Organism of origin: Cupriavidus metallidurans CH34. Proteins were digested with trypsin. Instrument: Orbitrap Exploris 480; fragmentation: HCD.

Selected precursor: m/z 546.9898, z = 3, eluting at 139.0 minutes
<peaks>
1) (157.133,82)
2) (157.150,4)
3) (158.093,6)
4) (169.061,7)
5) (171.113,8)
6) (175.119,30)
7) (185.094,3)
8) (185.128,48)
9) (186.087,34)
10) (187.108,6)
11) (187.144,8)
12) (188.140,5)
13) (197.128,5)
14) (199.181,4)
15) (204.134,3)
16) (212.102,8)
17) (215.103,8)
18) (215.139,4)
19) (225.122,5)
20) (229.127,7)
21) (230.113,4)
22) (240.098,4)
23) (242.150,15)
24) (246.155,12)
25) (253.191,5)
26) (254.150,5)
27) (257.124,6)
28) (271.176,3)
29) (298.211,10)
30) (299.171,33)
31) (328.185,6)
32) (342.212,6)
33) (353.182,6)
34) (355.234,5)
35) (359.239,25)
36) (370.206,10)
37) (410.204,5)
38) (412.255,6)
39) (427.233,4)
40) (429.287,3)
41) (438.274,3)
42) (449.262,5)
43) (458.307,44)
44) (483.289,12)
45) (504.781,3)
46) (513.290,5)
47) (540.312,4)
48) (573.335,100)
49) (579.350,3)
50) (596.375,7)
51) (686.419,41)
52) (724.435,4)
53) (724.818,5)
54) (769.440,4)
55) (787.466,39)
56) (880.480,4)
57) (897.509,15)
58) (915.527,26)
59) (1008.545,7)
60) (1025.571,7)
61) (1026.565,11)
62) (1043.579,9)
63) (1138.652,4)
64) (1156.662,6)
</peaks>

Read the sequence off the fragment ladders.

Precursor: m/z 546.9898; charge: 3+; neutral mass: 1637.948 Da.

For the y series, read from the C-terminus and start from water plus a proton (19.018):
y1 175.119: +156.101 = R
y2 246.155: +71.036 = A
y3 359.239: +113.084 = L/I
y4 458.307: +99.068 = V
y5 573.335: +115.028 = D
y6 686.419: +113.084 = L/I
y7 787.466: +101.047 = T
y8 915.527: +128.061 = Q
y9 1043.579: +128.052 = Q
y10 1156.662: +113.083 = L/I
Gap from the last y ion to MH+: 482.29 = a gap, left open

Starting from a proton (1.007), the b series reads from the N-terminus:
b2 185.128: +184.121 = a gap consistent with A + L/I
b3 298.211: +113.083 = L/I
b4 355.234: +57.023 = G
b5 483.289: +128.055 = Q
b6 596.375: +113.086 = L/I
b7 724.435: +128.060 = Q

Partial sequence: [gap 184.121]LGQLQQTLDVLAR. Any L could be I.

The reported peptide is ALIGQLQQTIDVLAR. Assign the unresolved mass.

AL accounts for the 184.121 gap (calc. 184.121).
The peptide's calculated mass is 1637.946 Da.

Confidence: 99%
Fragment annotation: {"y5": 573.335, "a2": 157.133, "b2": 185.128, "y4": 458.307, "y6": 686.419, "y7": 787.466, "int(GQ)": 186.087, "int(IGQ)": 299.171, "y1": 175.119, "y8": 915.527, "y3": 359.239, "int(QL)": 242.150, "y8-H2O": 897.509, "y2": 246.155, "b5": 483.289, "y9-NH3": 1026.565, "int(QLQ)": 370.206, "b3": 298.211, "y9": 1043.579, "int(QT-H2O)": 212.102, "int(DV)": 215.103, "int(IG)": 171.113, "int(TI-CO)": 187.144, "y9-H2O": 1025.571, "y2-NH3": 229.127, "b6": 596.375, "int(IDV)": 328.185, "int(LIGQ)": 412.255, "int(QQ)": 257.124, "y3-NH3": 342.212, "y10": 1156.662, "int(DV-CO)": 187.108, "y1-NH3": 158.093, "int(TI-H2O)": 197.128, "y8-H2O^2": 449.262, "b4": 355.234, "y9-H2O^2": 513.290, "int(QT)": 230.113, "b7": 724.435, "y10-H2O": 1138.652, "int(TI)": 215.139, "b6-NH3": 579.350}